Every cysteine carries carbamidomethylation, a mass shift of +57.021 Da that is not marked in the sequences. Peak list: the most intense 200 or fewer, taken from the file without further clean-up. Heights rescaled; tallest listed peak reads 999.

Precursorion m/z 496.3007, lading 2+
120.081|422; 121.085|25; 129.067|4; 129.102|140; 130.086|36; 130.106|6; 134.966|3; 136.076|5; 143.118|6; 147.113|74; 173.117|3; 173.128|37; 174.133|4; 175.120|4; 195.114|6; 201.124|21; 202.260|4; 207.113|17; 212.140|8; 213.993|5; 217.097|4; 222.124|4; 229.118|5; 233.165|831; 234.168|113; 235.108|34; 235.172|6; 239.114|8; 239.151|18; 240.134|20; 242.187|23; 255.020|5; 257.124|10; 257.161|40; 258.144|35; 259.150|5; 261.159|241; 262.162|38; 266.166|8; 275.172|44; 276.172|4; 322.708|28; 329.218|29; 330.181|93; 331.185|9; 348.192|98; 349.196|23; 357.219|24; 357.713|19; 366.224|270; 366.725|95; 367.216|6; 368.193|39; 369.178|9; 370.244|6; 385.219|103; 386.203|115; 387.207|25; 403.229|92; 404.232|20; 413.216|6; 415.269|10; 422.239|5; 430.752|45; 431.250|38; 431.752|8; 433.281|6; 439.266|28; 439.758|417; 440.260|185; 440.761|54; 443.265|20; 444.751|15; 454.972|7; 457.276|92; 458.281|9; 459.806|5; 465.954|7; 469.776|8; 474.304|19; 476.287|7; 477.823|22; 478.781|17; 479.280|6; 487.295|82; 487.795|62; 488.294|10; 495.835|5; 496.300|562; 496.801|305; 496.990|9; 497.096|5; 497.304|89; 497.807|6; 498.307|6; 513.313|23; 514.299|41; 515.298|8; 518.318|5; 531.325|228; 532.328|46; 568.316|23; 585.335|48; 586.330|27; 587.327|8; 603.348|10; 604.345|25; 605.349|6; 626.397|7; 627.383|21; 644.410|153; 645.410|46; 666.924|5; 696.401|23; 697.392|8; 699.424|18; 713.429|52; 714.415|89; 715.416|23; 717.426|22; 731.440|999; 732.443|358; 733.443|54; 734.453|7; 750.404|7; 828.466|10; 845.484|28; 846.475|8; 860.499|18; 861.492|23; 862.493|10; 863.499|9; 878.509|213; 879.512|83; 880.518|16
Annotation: 120.081 [F immonium], 121.085 [F immonium 13C], 129.102 [y1-H2O], 130.086 [y1-NH3], 130.106 [y1-H2O 13C], 147.113 [y1], 173.128 [SL-CO internal], 174.133 [SL-CO internal 13C], 201.124 [SL internal], 207.113 [FS-CO internal], 217.097 [FS-H2O internal], 233.165 [a2], 234.168 [a2 13C], 235.108 [FS internal], 235.172 [a2 13C2], 242.187 [LK internal], 257.124 [QQ internal], 257.161 [y2-H2O], 258.144 [y2-NH3], 259.150 [y2-NH3 13C], 261.159 [b2], 262.162 [b2 13C], 266.166 [y4 2+], 275.172 [y2], 276.172 [y2 13C], 322.708 [y5 2+], 329.218 [SLK internal], 330.181 [b3-H2O], 331.185 [b3-H2O 13C], 348.192 [b3], 349.196 [b3 13C], 357.219 [y6-H2O 2+], 357.713 [y6-NH3 2+], 366.224 [y6 2+], 366.725 [y6 2+ 13C], 370.244 [LKQ internal], 385.219 [y3-H2O], 386.203 [y3-NH3], 387.207 [y3-NH3 13C], 403.229 [y3], 404.232 [y3 13C], 430.752 [y7-H2O 2+], 431.250 [y7-H2O 2+ 13C], 431.752 [y7-H2O 2+ 13C2], 439.758 [y7 2+], 440.260 [y7 2+ 13C], 440.761 [y7 2+ 13C2], 443.265 [b4-H2O], 457.276 [SLKQ internal], 458.281 [SLKQ internal 13C], 476.287 [FSLK internal], 487.295 [parent-H2O 2+], 487.795 [parent-H2O 2+ 13C], 488.294 [parent-H2O 2+ 13C2], 496.300 [parent 2+], 496.801 [parent 2+ 13C], 497.304 [parent 2+ 13C2], 497.807 [parent 2+ 13C3], 513.313 [y4-H2O], 514.299 [y4-NH3], 515.298 [y4-NH3 13C], 531.325 [y4], 532.328 [y4 13C], 627.383 [y5-NH3], 644.410 [y5], 645.410 [y5 13C], 699.424 [b6-H2O], 713.429 [y6-H2O], 714.415 [y6-NH3], 715.416 [y6-NH3 13C], 717.426 [b6], 731.440 [y6], 732.443 [y6 13C], 733.443 [y6 13C2], 734.453 [y6 13C3], 828.466 [b7-NH3], 845.484 [b7], 860.499 [y7-H2O], 878.509 [y7], 879.512 [y7 13C], 880.518 [y7 13C2]
Candidates, best first: {"LFSLKQQK": 0.99}
Mods: none | Molecular formula: C46H78N12O12 | Monoisotopic mass: 990.5862 Da | Bond coverage: 7 of 7 | Organism: Homo sapiens | Order not shown by the fragments: none

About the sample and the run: The sample originates from Homo sapiens. Peptides were generated by digestion with trypsin. Frag. method: HCD.